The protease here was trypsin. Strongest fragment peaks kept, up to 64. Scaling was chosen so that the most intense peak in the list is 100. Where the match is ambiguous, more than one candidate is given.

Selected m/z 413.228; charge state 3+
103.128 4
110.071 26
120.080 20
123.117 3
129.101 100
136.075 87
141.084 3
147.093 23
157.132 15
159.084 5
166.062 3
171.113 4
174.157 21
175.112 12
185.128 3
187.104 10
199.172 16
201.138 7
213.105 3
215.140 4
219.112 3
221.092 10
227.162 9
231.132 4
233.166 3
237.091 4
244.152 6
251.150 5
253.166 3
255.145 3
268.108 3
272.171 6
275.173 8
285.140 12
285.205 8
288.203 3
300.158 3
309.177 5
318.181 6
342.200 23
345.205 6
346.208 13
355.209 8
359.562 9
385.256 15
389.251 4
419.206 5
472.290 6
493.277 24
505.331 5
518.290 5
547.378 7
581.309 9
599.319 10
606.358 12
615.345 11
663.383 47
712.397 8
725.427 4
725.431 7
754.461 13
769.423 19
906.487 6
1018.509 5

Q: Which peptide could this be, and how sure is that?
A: AIFHGPPETLR, probability 99%

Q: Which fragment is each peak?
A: 110.071 (imm H), 120.080 (imm F), 157.132 (a2), 185.128 (b2), 288.203 (y2), 389.251 (y3), 518.290 (y4), 615.345 (y5), 712.397 (y6), 769.423 (y7), 906.487 (y8)
Likely interfering peptide: YGIFAQK [z=2] - 221.092 (b2), 275.173 (y2), 346.208 (y3), 493.277 (y4), 606.358 (y5), 663.383 (y6)